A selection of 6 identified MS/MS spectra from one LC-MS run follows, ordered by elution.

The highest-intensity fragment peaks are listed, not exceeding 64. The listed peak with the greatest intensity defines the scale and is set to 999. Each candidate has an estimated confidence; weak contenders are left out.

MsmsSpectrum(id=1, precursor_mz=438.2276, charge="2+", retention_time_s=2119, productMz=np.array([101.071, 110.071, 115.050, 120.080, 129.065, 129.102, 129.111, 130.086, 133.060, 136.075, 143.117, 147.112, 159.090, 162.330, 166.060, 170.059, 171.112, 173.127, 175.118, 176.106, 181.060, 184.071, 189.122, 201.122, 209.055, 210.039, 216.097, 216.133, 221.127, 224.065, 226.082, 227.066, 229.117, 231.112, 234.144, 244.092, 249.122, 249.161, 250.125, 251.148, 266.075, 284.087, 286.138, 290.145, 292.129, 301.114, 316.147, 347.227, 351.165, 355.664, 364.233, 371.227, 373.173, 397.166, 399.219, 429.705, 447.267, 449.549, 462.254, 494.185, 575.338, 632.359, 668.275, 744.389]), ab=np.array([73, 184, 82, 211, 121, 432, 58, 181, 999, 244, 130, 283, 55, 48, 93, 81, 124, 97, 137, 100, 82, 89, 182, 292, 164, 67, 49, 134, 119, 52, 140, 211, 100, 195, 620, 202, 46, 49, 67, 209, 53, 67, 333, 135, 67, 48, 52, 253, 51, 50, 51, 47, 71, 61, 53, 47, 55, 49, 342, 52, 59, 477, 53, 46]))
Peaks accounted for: y1 +K = 147.11, y2 +S = 234.14, y3 +L = 347.23, y4 +D = 462.25, y5 +I = 575.34, y6 +G = 632.36, b2 +DQ = 244.09, b3 +G = 301.11, y1-18 = 129.10, y1-17 = 130.09, y2-18 = 216.13, b2-18 = 226.08, b2-17 = 227.07, b3-17 = 284.09, b4-17 = 397.17, a2 = 216.10, internal GID = 286.14, internal DLS = 316.15, immonium Q = 101.07
Top candidate: DQGIDLSK (99%)
Calculated mass: 874.4396 Da
Intensity explained: 43%

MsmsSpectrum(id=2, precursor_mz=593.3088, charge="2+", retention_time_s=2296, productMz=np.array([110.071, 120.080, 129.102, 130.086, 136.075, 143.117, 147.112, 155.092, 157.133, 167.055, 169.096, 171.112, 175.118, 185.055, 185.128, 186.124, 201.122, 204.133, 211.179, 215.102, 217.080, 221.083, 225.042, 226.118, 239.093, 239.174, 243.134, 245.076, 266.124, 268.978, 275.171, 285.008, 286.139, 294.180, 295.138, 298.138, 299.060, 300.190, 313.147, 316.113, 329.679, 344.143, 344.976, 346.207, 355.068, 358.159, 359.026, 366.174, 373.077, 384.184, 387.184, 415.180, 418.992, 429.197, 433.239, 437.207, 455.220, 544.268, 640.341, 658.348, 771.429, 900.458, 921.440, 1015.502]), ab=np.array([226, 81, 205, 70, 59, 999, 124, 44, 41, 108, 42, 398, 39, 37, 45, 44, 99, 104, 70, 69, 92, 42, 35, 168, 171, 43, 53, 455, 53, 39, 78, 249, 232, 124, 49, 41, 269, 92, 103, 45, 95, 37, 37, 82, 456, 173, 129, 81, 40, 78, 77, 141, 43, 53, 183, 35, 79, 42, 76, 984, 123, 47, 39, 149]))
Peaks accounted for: y1 +K = 147.11, y2 +G = 204.13, y3 +A = 275.17, y4 +A = 346.21, y5 +S = 433.24, y7 +PQ = 658.35, y7^2 = 329.68, y8 +L = 771.43, y10 +DE = 1015.50, b2 +AV = 171.11, b3 +D = 286.14, b4 +E = 415.18, y1-18 = 129.10, y1-17 = 130.09, y2-18 = 186.12, y6-17 = 544.27, y7-18 = 640.34, a2 = 143.12, a4 = 387.18, internal VD = 215.10, internal DE-28 = 217.08, internal PQ = 226.12, internal EL = 243.13, internal DE = 245.08, internal PQS-18 = 295.14, internal PQS = 313.15, internal VDE = 344.14, internal DEL = 358.16, internal PQSA = 384.18, internal PQSAA = 455.22
Top candidate: AVDELPQSAAGK (99%)
Calculated mass: 1184.6037 Da
Intensity explained: 65%

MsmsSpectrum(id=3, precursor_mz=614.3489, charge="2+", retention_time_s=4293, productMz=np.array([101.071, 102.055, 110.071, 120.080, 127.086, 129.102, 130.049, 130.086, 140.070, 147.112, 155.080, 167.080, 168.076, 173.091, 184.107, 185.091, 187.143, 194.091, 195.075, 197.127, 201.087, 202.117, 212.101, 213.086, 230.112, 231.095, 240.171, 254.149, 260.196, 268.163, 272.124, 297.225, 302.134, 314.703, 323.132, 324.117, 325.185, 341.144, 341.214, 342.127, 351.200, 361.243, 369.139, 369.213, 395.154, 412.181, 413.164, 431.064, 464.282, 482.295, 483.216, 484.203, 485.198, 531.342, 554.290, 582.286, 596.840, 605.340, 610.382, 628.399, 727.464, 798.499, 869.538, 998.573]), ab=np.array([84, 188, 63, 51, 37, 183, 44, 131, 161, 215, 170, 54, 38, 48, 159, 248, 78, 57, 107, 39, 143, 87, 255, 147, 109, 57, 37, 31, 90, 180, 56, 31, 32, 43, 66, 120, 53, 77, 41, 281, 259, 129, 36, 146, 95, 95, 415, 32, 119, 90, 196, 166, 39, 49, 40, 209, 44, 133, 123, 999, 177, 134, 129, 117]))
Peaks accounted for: y1 +K = 147.11, y2 +I = 260.20, y3 +T = 361.24, y5 +GL = 531.34, y6 +P = 628.40, y6^2 = 314.70, y7 +V = 727.46, y8 +A = 798.50, y9 +A = 869.54, y10 +E = 998.57, b2 +QT = 230.11, y1-18 = 129.10, y1-17 = 130.09, y6-18 = 610.38, b2-18 = 212.10, b2-17 = 213.09, b3-18 = 341.14, b3-17 = 342.13, b4-18 = 412.18, b4-17 = 413.16, b5-18 = 483.22, b5-17 = 484.20, b6-18 = 582.29, a1 = 101.07, a2 = 202.12, parent-18^2 = 605.34, internal PG-28 = 127.09, internal PG = 155.08, internal EA-28 = 173.09, internal VP = 197.13, internal EA = 201.09, internal TE = 231.10, internal VPG = 254.15, internal AVP = 268.16, internal EAA = 272.12, internal TEA = 302.13, internal AVPG = 325.19, internal PGLT = 369.21, internal PGLTI = 482.30, immonium E = 102.06
Top candidate: QTEAAVPGLTIK (99%)
Calculated mass: 1226.6871 Da
Intensity explained: 75%

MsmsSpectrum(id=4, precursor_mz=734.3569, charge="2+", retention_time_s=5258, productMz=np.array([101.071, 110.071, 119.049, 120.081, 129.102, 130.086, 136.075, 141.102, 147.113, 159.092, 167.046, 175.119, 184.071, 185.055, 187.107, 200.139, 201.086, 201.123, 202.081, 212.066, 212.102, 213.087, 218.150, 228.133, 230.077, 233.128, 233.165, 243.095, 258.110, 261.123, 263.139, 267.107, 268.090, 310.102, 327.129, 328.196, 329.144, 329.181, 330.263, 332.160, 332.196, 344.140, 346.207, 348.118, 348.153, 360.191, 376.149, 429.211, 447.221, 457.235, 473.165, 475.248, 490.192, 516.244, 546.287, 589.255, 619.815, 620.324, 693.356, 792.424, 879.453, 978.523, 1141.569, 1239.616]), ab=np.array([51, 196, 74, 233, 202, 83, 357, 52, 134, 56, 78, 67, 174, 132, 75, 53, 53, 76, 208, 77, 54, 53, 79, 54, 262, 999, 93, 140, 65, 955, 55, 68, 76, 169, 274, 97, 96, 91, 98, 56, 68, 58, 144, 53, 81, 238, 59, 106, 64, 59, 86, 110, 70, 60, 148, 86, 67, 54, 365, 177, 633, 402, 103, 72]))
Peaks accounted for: y1 +K = 147.11, y2 +A = 218.15, y3 +Q = 346.21, y4 +E = 475.25, y5 +A = 546.29, y6 +F = 693.36, y7 +V = 792.42, y8 +S = 879.45, y9 +V = 978.52, y11^2 +PY = 619.82, b2 +ND = 230.08, b3 +P = 327.13, b4 +Y = 490.19, b5 +V = 589.26, y1-18 = 129.10, y1-17 = 130.09, y2-18 = 200.14, y2-17 = 201.12, y3-18 = 328.20, y3-17 = 329.18, y4-18 = 457.24, b2-18 = 212.07, b3-17 = 310.10, b4-17 = 473.17, a2 = 202.08, internal VS = 187.11, internal AE = 201.09, internal DP = 213.09, internal PY-28 = 233.13, internal EQ = 258.11, internal PY = 261.12, internal YV = 263.14, internal AEQ = 329.14, internal FAE = 348.15, internal PYV = 360.19, internal DPY = 376.15, internal PYVS = 447.22, immonium Q = 101.07, immonium F = 120.08, immonium Y = 136.08
Top candidate: NDPYVSVFAEQAK (99%)
Calculated mass: 1466.7042 Da
Intensity explained: 79%

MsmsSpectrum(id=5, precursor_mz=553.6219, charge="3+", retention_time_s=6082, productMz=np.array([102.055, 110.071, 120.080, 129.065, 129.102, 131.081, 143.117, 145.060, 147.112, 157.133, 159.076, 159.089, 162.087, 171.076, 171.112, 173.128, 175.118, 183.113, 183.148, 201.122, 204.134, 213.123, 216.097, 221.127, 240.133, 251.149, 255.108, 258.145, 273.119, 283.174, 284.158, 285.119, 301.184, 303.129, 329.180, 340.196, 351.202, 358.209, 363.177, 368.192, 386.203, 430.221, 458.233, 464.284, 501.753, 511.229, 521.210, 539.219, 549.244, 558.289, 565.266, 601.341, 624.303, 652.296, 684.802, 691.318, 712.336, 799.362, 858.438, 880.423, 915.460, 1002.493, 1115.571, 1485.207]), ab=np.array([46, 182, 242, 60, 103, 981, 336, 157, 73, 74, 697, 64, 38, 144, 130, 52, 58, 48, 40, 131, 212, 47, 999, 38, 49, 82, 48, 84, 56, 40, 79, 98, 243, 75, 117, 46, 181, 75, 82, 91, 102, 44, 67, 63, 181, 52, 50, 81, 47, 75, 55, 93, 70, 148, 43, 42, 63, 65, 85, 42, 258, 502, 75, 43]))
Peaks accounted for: y1 +K = 147.11, y2 +G = 204.13, y3 +F = 351.20, y4 +L = 464.28, y5 +H = 601.34, y9 = 915.46, y9^2 = 458.23, y10 +S = 1002.49, y10^2 = 501.75, y11 +I = 1115.57, y11^2 = 558.29, b2 +SA = 159.08, b3 +G = 216.10, b4 +L = 329.18, b11 = 858.44, y1-18 = 129.10, a2 = 131.08, a4 = 301.18, internal AG = 129.07, internal GL-28 = 143.12, internal SG = 145.06, internal GL = 171.11, internal LS-28 = 173.13, internal LS-18 = 183.11, internal LS = 201.12, internal GLS-18 = 240.13, internal HL = 251.15, internal GLS = 258.15, internal SGGA = 273.12, immonium E = 102.06, immonium H = 110.07, immonium F = 120.08
Top candidate: SAGLSGAISGGAEHLFGK (99%)
Calculated mass: 1657.8424 Da
Intensity explained: 76%

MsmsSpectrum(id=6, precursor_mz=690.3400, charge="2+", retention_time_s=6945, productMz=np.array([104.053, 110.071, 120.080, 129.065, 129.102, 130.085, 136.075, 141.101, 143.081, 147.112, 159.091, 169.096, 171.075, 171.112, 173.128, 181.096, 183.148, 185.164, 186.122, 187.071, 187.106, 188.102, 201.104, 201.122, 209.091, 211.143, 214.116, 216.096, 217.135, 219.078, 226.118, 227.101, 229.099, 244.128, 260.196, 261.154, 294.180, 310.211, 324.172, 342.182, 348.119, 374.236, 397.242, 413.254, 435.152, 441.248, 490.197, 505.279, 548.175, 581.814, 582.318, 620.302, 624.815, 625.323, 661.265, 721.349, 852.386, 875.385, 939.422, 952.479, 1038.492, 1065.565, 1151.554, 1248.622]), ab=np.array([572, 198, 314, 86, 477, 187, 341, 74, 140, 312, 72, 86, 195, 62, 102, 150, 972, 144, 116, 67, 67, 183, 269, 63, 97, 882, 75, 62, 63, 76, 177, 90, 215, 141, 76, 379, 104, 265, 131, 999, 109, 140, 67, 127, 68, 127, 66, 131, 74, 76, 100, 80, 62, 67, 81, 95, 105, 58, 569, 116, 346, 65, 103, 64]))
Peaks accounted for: y1 +K = 147.11, y2 +N = 261.15, y3 +L = 374.24, y4 +M = 505.28, y5 +D = 620.30, y6 +T = 721.35, y7 +M = 852.39, y8 +S = 939.42, y9 +V = 1038.49, y11 +PL = 1248.62, y11^2 = 624.82, b2 +MP = 229.10, b3 +L = 342.18, b4 +V = 441.25, b8 = 875.39, y1-18 = 129.10, y1-17 = 130.09, y2-17 = 244.13, b3-18 = 324.17, a2 = 201.10, a4 = 413.25, internal VS-18 = 169.10, internal PL-28 = 183.15, internal VS = 187.11, internal PL = 211.14, internal SM = 219.08, internal PLV = 310.21, internal MTD = 348.12, internal PLVS = 397.24, internal SMTD = 435.15, immonium M = 104.05
Top candidate: MPLVSMTDMLNK (99%)
Calculated mass: 1378.6659 Da
Intensity explained: 68%

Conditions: Protease: trypsin. The mass spectrometer used was Q Exactive, with HCD as the fragmentation method.